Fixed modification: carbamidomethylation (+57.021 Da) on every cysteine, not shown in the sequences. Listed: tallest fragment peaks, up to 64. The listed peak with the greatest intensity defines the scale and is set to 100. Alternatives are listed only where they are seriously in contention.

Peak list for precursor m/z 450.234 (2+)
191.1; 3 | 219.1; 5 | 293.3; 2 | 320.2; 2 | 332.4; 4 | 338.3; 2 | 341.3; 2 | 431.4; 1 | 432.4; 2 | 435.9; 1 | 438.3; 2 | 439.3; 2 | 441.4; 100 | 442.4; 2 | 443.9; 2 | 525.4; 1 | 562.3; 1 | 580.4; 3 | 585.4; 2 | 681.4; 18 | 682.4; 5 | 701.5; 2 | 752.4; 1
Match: FATELYR
Confidence: 0.98
Elemental formula: C42H62N10O12; Monoisotopic mass: 898.4549 Da; Observed mass: 898.453 Da; Order taken from the database: F1-A2, E4-R7
Interpreted peaks:
- 580.4: y4
- 681.4: y5 +T
- 219.1: b2 +FA
- 332.4: y5-H2O^2+
- 191.1: a2
- 441.4: precursor-H2O^2+
- 682.4: y5 iso1

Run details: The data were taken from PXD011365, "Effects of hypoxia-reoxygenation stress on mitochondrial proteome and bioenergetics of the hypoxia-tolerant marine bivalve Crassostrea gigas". Sample organism: Magallana gigas. Sample details: material: gill mitochondria; extract: phosphoprotein-enriched mitochondrial proteins. Digestion was done with trypsin. Fragment m/z values are accurate only to about 0.5.